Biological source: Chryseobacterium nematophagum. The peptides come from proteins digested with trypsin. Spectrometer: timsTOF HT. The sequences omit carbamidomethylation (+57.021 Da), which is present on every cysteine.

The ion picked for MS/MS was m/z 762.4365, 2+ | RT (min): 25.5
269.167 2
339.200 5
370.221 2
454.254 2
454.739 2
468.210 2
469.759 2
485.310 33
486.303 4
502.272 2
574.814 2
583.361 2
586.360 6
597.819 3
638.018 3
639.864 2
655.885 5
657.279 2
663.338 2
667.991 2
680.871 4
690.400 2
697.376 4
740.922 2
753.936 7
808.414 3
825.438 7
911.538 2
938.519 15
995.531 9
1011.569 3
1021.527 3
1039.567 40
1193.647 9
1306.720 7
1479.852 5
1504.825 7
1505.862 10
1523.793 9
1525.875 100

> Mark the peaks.
485.31 -> y(5) | 586.36 -> y(6) +T | 655.89 -> y(12)^2 | 370.22 -> b(3) +VNR | 697.38 -> b(6) +VNN | 825.44 -> b(7) +Q | 938.52 -> b(8) +L | 469.76 -> b(8)^2 | 1039.57 -> b(9) +T | 1193.65 -> b(11) +PG | 1306.72 -> b(12) +I | 808.41 -> b(7)-NH3 | 680.87 -> b(13)-NH3^2 | 1011.57 -> a(9) | 753.94 -> precursor-NH3^2

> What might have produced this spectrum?
VNRVNNQLTPGIAK
Assignment confidence: 99%
Other contenders: none

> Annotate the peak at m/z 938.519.
Assignment for m/z 938.519: b(8), i.e. the first 8 residues (VNRVNNQL), charge 1+.

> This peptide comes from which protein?
T9SS C-terminal target domain-containing protein (D1632_04240, A0A3M7LG79), residues 180 to 193.

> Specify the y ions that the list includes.
y5, y6 and y12.

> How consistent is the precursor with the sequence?
Calculated m/z: 762.4363; error: +0.3 ppm.